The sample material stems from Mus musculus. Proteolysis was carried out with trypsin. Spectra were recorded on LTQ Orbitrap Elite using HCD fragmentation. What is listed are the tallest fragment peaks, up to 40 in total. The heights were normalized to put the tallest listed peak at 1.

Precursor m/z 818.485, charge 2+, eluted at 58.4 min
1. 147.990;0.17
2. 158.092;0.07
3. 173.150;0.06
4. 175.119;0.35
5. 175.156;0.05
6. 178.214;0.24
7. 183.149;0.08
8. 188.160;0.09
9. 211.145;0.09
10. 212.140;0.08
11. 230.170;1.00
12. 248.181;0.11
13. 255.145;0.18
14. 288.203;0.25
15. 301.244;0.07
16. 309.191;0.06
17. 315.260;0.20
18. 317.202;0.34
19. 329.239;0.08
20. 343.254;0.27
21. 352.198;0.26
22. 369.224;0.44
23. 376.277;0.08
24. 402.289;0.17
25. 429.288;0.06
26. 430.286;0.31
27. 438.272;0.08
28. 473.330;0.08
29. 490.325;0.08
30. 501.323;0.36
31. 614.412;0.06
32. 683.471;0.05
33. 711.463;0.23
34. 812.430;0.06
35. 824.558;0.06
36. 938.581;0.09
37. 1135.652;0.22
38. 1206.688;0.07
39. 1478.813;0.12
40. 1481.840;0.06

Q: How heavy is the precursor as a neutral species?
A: A neutral mass of 1634.955 Da follows from (m/z − 1.00728) × 2.

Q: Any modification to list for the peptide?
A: Yes, the peptide carries a TMT 6/10/11-plex tag on the N-terminus.

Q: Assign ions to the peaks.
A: [(175.119, "y1"), (369.224, "y3"), (812.430, "y7"), (1135.652, "y10"), (1206.688, "y11"), (317.202, "b1"), (430.286, "b2"), (501.323, "b3"), (711.463, "b5"), (824.558, "b6"), (938.581, "b7"), (158.092, "y1-NH3"), (255.145, "y2-NH3"), (352.198, "y3-NH3"), (402.289, "a2"), (473.330, "a3"), (683.471, "a5"), (183.149, "internal PL-CO"), (211.145, "internal PL"), (438.272, "internal PLIN"), (230.170, "intact tag")]

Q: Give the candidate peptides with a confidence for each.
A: (tmt)-SLAPLINVTEPPR
Confidence in the match: 99%

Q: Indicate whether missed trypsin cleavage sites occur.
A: Missed cleavages: none.

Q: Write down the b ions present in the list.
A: b1, b2, b3, b5, b6 and b7.

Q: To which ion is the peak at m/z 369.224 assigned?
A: The m/z 369.224 peak is y3, meaning the last 3 residues (PPR), charge 1+.